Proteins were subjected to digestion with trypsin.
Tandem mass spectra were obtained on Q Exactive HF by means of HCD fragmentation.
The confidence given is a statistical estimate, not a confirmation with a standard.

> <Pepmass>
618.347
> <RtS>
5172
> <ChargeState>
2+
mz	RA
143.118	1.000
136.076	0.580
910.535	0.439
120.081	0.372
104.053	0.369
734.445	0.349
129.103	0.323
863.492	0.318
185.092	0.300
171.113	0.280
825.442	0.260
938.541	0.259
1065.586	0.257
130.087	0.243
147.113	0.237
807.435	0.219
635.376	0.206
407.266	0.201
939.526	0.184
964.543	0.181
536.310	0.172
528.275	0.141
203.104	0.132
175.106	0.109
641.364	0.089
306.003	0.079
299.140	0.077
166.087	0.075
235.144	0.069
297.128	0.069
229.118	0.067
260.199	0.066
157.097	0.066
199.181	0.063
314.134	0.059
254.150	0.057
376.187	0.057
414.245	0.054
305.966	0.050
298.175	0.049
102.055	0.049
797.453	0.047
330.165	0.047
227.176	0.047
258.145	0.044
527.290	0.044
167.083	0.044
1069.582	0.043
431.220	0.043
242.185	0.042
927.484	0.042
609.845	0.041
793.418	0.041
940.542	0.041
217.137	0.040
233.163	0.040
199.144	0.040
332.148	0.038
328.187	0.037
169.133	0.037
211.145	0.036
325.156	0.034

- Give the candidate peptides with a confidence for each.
  GITTEVVEFLK
Est. probability: 99%
Competing matches: none found

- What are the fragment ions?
  immonium E 102.06
immonium F 120.08
y1-H2O 129.10
y1-NH3 130.09
a2 143.12
y1 147.11
b2 171.11
int(TT-CO) 175.11
int(TT-H2O) 185.09
int(VV) 199.14
int(TT) 203.10
int(EV) 229.12
y2-H2O 242.19
b3-H2O 254.15
y2 260.20
int(TTE-H2O) 314.13
int(EVV) 328.19
int(TEV) 330.17
int(TTE) 332.15
int(VEF) 376.19
y3 407.27
y4 536.31
precursor-NH3++ 609.85
y5 635.38
y6 734.45
y7 863.49
y8 964.54
y9 1065.59